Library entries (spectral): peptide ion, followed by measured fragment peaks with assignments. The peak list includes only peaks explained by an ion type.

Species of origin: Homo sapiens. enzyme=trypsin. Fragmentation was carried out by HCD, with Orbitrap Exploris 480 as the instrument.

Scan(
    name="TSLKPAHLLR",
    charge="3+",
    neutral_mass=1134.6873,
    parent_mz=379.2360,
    peaks=[(161.092, 210, "a2"), (175.119, 213, "y1"), (189.087, 129, "b2"), (269.677, 149, "y4²⁺"), (288.204, 139, "y2"), (353.722, 362, "y6²⁺"), (401.289, 259, "y3"), (417.770, 259, "y7²⁺"), (538.348, 120, "y4"), (609.382, 140, "y5"), (706.436, 999, "y6")]
)
P(correct): 0.99